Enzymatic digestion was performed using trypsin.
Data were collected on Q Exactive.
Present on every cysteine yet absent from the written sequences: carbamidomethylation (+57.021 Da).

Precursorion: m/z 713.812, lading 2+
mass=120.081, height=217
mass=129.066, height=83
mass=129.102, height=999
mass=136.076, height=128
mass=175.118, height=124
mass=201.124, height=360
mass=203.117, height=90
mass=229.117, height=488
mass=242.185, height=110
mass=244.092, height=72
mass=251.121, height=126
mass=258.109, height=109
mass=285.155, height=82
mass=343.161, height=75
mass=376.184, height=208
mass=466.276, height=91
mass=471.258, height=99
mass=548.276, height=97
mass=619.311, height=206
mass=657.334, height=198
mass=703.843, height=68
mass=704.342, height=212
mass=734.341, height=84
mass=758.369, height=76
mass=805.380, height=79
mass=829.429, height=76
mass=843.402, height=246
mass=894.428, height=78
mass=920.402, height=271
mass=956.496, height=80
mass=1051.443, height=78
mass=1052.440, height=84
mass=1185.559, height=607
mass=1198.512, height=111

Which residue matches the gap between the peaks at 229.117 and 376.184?
The observed gap, 147.067, agrees with the residue mass of phenylalanine (F), 147.068.

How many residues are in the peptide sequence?
It contains 14 residues.

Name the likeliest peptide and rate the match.
VEFMDADAGTGTGR
Match confidence: 90%

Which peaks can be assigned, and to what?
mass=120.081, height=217 imm(F)
mass=129.066, height=83 n/a
mass=129.102, height=999 n/a
mass=136.076, height=128 n/a
mass=175.118, height=124 y1
mass=201.124, height=360 a2
mass=203.117, height=90 n/a
mass=229.117, height=488 b2
mass=242.185, height=110 n/a
mass=244.092, height=72 internal-DAG
mass=251.121, height=126 n/a
mass=258.109, height=109 internal-ADA
mass=285.155, height=82 n/a
mass=343.161, height=75 n/a
mass=376.184, height=208 b3
mass=466.276, height=91 n/a
mass=471.258, height=99 n/a
mass=548.276, height=97 y6
mass=619.311, height=206 y7
mass=657.334, height=198 n/a
mass=703.843, height=68 n/a
mass=704.342, height=212 n/a
mass=734.341, height=84 y8
mass=758.369, height=76 n/a
mass=805.380, height=79 y9
mass=829.429, height=76 n/a
mass=843.402, height=246 n/a
mass=894.428, height=78 n/a
mass=920.402, height=271 y10
mass=956.496, height=80 n/a
mass=1051.443, height=78 y11
mass=1052.440, height=84 y11 13C
mass=1185.559, height=607 n/a
mass=1198.512, height=111 y12

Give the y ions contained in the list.
y1, y6, y7, y8, y9, y10, y11 and y12.

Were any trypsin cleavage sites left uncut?
No.

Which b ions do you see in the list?
b2 and b3.

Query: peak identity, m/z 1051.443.
The m/z 1051.443 peak is y11, meaning the last 11 residues (MDADAGTGTGR), charge 1+.